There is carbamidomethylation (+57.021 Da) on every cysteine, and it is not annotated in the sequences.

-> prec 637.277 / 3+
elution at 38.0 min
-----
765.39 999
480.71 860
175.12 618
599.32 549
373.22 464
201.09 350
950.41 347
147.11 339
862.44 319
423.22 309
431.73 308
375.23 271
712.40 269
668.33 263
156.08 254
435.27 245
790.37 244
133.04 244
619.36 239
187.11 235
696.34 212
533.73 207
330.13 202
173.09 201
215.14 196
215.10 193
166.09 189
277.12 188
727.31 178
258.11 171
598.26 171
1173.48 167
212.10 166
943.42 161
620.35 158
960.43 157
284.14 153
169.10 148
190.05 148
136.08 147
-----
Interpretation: AEEAGIGDTPNQEDQAAGH
Confidence: high, 90%
Modified residues: none
Matched intensity: 15%
Protein's organism: Mus musculus
Specificity: one end was not made by the enzyme
Residues the ladder does not order: A1-E2, A4-T9, P10-Q12, D14-A16, A17-G18
Annotation:
y1: 156.08
a2: 173.09
b2: 201.09
y3: 284.14
b3: 330.13
y10++: 533.73
y6: 598.26
y7: 727.31

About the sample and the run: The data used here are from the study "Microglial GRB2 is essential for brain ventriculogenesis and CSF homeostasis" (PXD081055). Species of origin: Mus musculus. Experimental condition: material: whole brain; genotype: microglia-specific Grb2 knockout (Cx3cr1-Cre Grb2 fl/fl); health: hydrocephalus. The protease here was trypsin. Measured on Q Exactive Plus (HCD).